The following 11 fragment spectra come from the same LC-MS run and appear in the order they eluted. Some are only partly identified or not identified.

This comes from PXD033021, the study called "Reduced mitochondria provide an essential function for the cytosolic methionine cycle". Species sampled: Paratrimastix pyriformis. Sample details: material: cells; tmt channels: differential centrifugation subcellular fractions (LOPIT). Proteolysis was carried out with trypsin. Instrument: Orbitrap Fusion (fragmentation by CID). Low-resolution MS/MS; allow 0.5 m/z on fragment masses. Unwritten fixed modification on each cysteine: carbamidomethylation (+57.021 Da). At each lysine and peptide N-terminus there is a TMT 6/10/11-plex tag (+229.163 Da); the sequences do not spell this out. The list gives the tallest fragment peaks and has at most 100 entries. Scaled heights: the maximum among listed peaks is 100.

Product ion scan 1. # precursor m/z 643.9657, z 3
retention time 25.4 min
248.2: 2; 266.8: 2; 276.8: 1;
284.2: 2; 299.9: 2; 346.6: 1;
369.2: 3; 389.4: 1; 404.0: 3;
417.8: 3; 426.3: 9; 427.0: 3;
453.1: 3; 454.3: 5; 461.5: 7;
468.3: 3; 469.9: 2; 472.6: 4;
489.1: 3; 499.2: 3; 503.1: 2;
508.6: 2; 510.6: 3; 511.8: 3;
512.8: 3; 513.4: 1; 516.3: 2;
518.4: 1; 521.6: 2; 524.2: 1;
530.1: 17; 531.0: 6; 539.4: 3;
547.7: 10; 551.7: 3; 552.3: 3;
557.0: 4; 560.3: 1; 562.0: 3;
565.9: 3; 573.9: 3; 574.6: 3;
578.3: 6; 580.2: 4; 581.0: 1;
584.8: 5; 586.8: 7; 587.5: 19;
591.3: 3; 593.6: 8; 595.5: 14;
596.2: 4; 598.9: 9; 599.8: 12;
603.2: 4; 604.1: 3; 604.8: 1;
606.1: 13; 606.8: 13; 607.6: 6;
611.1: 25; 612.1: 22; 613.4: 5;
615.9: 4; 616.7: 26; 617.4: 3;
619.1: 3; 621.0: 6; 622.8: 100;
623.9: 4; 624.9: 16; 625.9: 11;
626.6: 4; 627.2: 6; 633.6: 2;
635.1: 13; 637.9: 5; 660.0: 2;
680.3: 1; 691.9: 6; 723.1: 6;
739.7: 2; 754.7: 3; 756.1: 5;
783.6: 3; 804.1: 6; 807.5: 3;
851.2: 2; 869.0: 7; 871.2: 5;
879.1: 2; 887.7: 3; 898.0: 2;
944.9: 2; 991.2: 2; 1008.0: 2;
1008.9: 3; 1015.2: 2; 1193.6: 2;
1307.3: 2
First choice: QQHNNAHDGM[+15.9949]TFER
Conf.: 0.95
Chemical formula: C76[13C]4H121N26[15N]O27S
Explained intensity: 16%
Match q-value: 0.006
Measured neutral mass: 1928.875 Da
Order not fixed by the main ion series: Q1-N4, A6-H7, T11-R14
Explained peaks: 616.7 = b9^2+, 587.5 = b8^2+, 530.1 = b7^2+, 595.5 = a3, 426.3 = b5^2+, 552.3 = y4, 468.3 = b2-H2O, 1193.6 = y10

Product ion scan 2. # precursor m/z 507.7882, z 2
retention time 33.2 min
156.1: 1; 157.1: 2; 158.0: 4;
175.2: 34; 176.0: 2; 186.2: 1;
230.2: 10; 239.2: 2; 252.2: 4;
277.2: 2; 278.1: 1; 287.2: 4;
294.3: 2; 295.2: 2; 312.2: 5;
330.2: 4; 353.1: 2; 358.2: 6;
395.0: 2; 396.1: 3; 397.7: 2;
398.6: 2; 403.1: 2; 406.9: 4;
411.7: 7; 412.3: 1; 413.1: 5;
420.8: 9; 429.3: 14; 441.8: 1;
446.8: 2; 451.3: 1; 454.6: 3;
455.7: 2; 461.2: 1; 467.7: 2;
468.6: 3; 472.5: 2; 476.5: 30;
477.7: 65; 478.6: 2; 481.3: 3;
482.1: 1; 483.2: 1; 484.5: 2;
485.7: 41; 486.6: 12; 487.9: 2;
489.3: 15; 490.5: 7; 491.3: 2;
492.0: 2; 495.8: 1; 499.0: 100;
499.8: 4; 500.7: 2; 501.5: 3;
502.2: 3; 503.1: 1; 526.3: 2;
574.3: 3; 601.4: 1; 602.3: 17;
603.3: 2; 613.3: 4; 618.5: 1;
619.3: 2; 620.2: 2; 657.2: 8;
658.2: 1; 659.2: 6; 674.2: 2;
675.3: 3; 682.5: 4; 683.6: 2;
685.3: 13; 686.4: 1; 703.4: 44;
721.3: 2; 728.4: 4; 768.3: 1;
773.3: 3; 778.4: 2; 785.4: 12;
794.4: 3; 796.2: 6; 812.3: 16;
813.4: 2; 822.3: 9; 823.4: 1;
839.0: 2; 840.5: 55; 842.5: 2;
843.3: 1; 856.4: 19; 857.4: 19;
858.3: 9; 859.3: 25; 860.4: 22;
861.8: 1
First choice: GAMITHR
Conf.: 0.50
Could also be: GAMLTHR (0.50)
I/L variants: identical fragment masses.
Measured neutral mass: 1013.562 Da
Explained peaks (top candidate): 499.0 = p-H2O^2+, 840.5 = b6, 703.4 = b5, 175.2 = y1, 602.3 = b4, 489.3 = b3, 685.3 = b5-H2O, 822.3 = b6-H2O, 420.8 = b6^2+, 358.2 = b2, 312.2 = y2, 413.1 = y3, 287.2 = b1, 330.2 = a2, 728.4 = y6, 526.3 = y4, 295.2 = y2-NH3, 157.1 = y1-H2O, 603.3 = b4 iso1, 686.4 = b5-H2O iso1, 823.4 = b6-H2O iso1

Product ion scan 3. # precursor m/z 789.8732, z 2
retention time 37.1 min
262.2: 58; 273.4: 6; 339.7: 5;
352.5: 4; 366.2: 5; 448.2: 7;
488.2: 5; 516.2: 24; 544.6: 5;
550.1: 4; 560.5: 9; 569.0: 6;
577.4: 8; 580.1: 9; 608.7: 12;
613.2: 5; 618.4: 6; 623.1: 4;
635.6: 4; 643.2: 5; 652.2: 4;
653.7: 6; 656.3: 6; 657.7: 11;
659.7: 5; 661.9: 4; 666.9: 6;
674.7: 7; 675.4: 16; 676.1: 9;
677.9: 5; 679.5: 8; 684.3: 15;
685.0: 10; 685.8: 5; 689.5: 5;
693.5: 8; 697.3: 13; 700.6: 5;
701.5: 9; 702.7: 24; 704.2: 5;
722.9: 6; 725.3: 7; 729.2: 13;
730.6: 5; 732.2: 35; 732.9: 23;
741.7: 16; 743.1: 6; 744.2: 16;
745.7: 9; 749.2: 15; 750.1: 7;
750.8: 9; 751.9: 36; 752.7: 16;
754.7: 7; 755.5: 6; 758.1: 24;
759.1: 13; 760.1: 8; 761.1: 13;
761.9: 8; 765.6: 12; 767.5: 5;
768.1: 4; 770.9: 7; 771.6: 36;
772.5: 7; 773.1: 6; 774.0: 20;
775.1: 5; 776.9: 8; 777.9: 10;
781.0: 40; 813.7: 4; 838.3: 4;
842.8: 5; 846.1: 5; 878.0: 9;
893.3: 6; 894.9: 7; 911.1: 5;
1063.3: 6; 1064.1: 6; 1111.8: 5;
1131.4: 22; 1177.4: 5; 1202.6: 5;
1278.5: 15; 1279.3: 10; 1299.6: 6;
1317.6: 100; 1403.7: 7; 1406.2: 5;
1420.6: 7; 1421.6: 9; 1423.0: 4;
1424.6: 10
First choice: ATGGPAGTCEADSR
Conf.: 0.99
Chemical formula: C59[13C]4H104N19[15N]O25S
Explained intensity: 30%
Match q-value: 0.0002
Measured neutral mass: 1577.732 Da
Order not fixed by the main ion series: T8-C9, S13-R14
Explained peaks: 1317.6 = b12, 262.2 = y2, 781.0 = p-H2O^2+, 516.2 = b4, 1131.4 = b10, 1278.5 = y13, 684.3 = b6, 1279.3 = y13 iso1, 577.4 = y5, 448.2 = y4, 1063.3 = y10, 1299.6 = b12-H2O, 488.2 = a4, 1202.6 = b11, 1177.4 = y12, 613.2 = b5, 838.3 = y7

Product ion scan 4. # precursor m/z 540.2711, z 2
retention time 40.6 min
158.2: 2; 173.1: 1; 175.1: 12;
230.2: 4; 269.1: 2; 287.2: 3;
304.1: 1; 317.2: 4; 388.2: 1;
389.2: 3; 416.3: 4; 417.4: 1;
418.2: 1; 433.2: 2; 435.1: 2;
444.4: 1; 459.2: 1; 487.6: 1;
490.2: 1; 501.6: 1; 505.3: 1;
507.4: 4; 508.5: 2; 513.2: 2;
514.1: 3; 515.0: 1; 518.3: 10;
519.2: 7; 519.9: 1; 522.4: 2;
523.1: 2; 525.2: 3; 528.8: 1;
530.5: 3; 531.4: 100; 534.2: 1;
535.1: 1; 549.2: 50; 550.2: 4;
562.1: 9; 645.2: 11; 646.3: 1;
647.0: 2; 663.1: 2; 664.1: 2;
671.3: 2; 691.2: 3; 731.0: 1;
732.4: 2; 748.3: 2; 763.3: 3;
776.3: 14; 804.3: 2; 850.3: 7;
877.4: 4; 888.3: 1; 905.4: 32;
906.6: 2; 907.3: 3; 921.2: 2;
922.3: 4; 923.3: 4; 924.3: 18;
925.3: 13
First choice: SVDNMER
Conf.: 0.99
Chemical formula: C40[13C]4H75N12[15N]O16S
Explained intensity: 37%
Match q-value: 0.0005
Measured neutral mass: 1078.528 Da
Order not fixed by the main ion series: none
Explained peaks: 549.2 = y4, 905.4 = b6, 776.3 = b5, 175.1 = y1, 645.2 = b4, 550.2 = y4 iso1, 317.2 = b1, 877.4 = a6, 416.3 = b2, 763.3 = y6, 287.2 = y2-NH3, 664.1 = y5, 906.6 = b6 iso1, 417.4 = b2 iso1

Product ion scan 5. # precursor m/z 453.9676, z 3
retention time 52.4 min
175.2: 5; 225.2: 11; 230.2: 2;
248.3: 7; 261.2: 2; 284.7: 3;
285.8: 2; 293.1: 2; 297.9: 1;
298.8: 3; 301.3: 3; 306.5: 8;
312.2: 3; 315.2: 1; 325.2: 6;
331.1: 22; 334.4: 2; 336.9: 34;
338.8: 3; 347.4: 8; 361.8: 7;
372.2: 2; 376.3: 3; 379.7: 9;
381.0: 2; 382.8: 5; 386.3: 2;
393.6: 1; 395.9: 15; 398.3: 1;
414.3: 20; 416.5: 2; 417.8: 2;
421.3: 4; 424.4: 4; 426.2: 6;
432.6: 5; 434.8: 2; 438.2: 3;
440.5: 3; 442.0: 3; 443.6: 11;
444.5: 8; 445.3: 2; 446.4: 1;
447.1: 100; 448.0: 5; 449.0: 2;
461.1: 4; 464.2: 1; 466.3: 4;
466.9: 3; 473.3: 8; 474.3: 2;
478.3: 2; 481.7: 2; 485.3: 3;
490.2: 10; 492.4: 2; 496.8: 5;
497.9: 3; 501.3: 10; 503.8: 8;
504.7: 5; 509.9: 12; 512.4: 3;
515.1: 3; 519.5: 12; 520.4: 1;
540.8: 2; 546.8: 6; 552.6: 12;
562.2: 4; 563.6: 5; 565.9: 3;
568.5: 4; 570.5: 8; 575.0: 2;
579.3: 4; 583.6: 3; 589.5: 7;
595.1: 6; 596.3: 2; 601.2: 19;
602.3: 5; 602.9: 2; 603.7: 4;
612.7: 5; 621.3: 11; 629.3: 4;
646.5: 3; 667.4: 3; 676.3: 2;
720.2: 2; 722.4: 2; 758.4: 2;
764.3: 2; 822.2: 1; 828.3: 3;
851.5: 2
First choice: RPLPPPPK
Conf.: 0.90
Chemical formula: C59[13C]8H112N14[15N]2O13
Explained intensity: 8%
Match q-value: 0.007
Measured neutral mass: 1358.881 Da
Order not fixed by the main ion series: R1-P4
Explained peaks: 395.9 = b5^2+, 347.4 = b4^2+, 570.5 = y3, 473.3 = y2, 376.3 = y1, 667.4 = y4, 474.3 = y2 iso1

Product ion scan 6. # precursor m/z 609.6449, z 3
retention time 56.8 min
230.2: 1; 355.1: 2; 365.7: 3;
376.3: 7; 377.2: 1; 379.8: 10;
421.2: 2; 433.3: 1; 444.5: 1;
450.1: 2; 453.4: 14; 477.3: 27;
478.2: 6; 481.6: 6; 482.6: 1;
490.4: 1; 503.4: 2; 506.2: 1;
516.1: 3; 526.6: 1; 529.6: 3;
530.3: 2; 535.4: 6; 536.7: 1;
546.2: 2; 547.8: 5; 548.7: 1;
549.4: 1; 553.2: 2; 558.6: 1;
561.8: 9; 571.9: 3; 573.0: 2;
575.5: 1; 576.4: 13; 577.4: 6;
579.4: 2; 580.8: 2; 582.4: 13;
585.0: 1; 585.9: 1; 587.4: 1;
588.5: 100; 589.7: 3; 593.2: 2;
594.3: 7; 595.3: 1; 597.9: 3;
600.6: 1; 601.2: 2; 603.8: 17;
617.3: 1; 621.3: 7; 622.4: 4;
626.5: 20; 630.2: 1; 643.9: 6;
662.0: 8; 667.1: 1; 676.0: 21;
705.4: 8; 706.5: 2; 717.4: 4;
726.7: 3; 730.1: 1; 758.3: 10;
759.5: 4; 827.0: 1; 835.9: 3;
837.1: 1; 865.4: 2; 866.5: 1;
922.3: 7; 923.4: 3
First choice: YIDHM[+15.9949]GCEVTK
Conf.: 0.99
Chemical formula: C73[13C]8H129N17[15N]2O24S2
Explained intensity: 42%
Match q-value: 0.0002
Measured neutral mass: 1825.913 Da
Order not fixed by the main ion series: Y1-D3
Explained peaks: 477.3 = y2, 676.0 = b9^2+, 626.5 = b8^2+, 453.4 = b5^2+ or y6-NH3^2+, 576.4 = y3, 758.3 = b4, 379.8 = b4^2+, 561.8 = b7^2+, 705.4 = y4, 621.3 = b3, 922.3 = y6, 376.3 = y1, 535.4 = y7^2+, 481.6 = b6^2+, 577.4 = y3 iso1, 759.5 = b4 iso1, 923.4 = y6 iso1, 593.2 = a3, 706.5 = y4 iso1, 377.2 = y1 iso1

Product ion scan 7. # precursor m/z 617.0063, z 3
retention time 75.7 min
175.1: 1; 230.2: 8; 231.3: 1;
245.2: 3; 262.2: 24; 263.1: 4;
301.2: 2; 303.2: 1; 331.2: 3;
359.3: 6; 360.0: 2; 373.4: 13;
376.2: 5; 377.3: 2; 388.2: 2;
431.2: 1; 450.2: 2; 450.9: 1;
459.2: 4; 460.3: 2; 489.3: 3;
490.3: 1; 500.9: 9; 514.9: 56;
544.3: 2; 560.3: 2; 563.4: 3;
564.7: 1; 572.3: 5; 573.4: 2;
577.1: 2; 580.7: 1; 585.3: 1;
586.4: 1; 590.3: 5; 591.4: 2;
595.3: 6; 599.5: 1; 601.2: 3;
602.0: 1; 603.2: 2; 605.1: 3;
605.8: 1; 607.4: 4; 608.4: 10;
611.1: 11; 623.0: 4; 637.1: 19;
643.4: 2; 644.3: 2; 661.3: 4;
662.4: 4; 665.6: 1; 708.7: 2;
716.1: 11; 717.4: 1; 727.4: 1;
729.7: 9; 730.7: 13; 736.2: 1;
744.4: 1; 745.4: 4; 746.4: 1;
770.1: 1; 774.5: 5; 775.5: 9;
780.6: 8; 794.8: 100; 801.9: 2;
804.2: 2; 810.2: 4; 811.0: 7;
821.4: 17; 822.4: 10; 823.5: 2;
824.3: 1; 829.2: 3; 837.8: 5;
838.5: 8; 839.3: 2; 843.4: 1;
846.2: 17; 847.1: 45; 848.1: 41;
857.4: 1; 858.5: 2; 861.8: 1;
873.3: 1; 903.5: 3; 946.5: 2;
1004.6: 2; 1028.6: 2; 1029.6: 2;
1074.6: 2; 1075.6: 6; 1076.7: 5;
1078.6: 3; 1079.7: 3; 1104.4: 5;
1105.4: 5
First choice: ASKPGEPFWESR
Conf.: 0.99
Chemical formula: C79[13C]8H131N19[15N]2O23
Explained intensity: 44%
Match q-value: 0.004
Measured neutral mass: 1847.997 Da
Order not fixed by the main ion series: S2-K3, P4-E6, S11-R12
Explained peaks: 794.8 = b10^2+, 514.9 = b6^2+, 262.2 = y2, 637.1 = b8^2+, 821.4 = y6, 373.4 = b3^2+, 611.1 = p-H2O^3+, 822.4 = y6 iso1, 729.7 = b9^2+, 1104.4 = y9, 745.4 = b3, 563.4 = b7^2+, 245.2 = y2-NH3, 301.2 = b1, 560.3 = y4-NH3, 1028.6 = b6, 1029.6 = b6 iso1, 746.4 = b3 iso1

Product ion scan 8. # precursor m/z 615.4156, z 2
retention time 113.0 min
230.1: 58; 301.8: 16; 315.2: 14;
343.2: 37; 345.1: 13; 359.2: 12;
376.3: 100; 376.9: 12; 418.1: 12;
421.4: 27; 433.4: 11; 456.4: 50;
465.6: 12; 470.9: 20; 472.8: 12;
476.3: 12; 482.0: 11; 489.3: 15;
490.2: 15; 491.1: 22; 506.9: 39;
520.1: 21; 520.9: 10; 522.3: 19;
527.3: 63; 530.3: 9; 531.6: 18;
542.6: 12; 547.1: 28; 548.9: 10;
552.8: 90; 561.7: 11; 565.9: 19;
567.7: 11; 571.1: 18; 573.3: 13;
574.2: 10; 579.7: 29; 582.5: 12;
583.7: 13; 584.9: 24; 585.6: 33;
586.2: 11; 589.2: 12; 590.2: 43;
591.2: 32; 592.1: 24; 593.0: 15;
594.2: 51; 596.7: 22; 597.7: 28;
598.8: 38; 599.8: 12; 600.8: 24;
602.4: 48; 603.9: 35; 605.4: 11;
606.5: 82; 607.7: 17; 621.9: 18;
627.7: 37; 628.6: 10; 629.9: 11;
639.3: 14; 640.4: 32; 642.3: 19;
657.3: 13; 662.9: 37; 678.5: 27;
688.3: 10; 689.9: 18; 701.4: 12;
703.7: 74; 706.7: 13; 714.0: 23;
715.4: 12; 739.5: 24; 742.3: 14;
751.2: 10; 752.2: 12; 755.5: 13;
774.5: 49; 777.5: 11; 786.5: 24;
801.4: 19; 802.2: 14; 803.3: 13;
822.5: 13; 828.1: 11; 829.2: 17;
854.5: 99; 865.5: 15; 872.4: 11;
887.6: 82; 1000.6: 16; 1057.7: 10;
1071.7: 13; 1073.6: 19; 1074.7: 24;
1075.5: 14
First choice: ILAIVDK
Conf.: 0.95
Chemical formula: C52[13C]8H106N10[15N]2O14
Explained intensity: 28%
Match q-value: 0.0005
Measured neutral mass: 1228.817 Da
Order not fixed by the main ion series: none
Explained peaks: 376.3 = y1, 854.5 = b6, 606.5 = p-H2O^2+, 887.6 = y6, 527.3 = b3, 456.4 = b2, 774.5 = y5, 590.2 = y3, 343.2 = b1, 640.4 = b4, 739.5 = b5, 315.2 = a1, 359.2 = y1-NH3

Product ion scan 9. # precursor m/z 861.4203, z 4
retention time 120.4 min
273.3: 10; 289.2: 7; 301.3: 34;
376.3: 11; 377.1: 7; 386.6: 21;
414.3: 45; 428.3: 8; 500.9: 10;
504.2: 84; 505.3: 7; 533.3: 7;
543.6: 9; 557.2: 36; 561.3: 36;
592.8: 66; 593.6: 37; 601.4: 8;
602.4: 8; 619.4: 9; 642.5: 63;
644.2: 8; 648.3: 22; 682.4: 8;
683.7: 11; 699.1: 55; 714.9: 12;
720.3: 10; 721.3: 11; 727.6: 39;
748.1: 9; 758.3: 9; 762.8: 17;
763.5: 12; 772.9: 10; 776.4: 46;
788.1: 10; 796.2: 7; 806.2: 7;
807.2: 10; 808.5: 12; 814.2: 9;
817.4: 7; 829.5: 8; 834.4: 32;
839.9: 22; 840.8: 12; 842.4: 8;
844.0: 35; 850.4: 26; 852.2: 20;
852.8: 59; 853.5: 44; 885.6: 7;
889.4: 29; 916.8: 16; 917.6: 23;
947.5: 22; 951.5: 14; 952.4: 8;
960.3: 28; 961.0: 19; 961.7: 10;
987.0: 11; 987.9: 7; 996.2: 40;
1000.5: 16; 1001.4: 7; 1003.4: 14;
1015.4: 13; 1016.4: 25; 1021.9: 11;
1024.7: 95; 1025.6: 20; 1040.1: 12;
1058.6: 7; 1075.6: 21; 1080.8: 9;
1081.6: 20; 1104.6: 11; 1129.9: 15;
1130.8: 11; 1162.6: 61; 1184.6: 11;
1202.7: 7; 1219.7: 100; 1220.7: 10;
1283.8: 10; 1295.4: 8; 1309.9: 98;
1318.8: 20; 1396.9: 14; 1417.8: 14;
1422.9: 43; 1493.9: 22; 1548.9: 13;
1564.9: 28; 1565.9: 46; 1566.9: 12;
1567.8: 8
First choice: EGDIQIDIAVIGASECDNQGNCNGLHGK
Conf.: 0.90
Chemical formula: C136[13C]8H234N40[15N]2O51S2
Explained intensity: 14%
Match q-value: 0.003
Measured neutral mass: 3441.652 Da
Order not fixed by the main ion series: E1-I4, Q5-I6, I8-A9, C16-C22, N23-G27
Explained peaks: 699.1 = b11^2+, 853.5 = y22^3+, 727.6 = b12^2+, 960.3 = y15^2+, 852.2 = y13^2+, 1000.5 = b7, 916.8 = y14^2+, 1129.9 = y19^2+ or b19^2+, 1396.9 = b11, 1184.6 = b9, 376.3 = y1, 1283.8 = b10, 1080.8 = y18^2+, 644.2 = b4, 1295.4 = b22^2+, 885.6 = b6, 1001.4 = b7 iso1

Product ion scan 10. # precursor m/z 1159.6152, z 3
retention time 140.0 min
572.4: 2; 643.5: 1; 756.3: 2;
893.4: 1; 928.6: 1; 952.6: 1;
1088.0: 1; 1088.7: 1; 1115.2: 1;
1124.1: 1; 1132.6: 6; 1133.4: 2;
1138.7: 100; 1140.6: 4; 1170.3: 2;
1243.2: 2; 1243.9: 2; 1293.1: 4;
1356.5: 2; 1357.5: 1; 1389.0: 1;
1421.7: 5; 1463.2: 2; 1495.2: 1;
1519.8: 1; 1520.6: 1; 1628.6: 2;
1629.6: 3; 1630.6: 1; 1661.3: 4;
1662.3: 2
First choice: GQTWGGSLIRPEATGYGLTYFVQEM[+15.9949]LK
Conf.: 0.90
Chemical formula: C153[13C]8H248N36[15N]2O45S
Explained intensity: 8%
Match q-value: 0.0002
Measured neutral mass: 3475.824 Da
Order not fixed by the main ion series: G1-E12, A13-V22, M25-K27
Explained peaks: 1421.7 = b24^2+, 1293.1 = b22^2+, 1356.5 = b23^2+, 756.3 = b12^2+

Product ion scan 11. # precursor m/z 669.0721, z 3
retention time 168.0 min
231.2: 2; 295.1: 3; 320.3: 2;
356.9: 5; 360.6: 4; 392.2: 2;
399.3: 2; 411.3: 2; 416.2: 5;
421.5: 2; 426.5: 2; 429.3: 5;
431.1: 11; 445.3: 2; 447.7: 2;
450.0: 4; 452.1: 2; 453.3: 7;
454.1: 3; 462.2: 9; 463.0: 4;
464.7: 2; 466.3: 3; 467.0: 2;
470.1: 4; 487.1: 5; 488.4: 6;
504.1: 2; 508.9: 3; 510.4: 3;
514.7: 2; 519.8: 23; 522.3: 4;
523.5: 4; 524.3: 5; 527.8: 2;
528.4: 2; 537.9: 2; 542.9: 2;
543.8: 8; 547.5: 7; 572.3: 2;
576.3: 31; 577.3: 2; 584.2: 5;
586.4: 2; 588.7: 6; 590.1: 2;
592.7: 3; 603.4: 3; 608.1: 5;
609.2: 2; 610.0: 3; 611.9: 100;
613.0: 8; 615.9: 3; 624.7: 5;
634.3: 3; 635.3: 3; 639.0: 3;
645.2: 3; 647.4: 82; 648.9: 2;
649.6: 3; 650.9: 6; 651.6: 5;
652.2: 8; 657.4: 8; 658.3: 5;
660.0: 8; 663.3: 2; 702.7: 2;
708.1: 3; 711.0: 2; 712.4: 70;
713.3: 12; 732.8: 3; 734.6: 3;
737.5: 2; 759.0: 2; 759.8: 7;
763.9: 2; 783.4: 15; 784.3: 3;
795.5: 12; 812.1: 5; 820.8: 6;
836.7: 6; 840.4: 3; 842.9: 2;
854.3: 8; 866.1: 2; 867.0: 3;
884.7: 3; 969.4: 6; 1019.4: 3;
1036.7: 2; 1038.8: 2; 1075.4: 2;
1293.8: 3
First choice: VGLALELLLAAPAGAPSGR
Conf.: 0.90
Chemical formula: C88[13C]4H158N23[15N]O25
Explained intensity: 53%
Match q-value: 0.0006
Measured neutral mass: 2004.194 Da
Order not fixed by the main ion series: V1-L8, P12-G14, P16-R19
Explained peaks: 611.9 = b10^2+, 647.4 = b11^2+, 712.4 = y8, 576.3 = b9^2+, 519.8 = b8^2+, 783.4 = y9, 713.3 = y8 iso1, 795.5 = b15^2+, 854.3 = y10, 416.2 = y4, 487.1 = y5, 1293.8 = b11, 784.3 = y9 iso1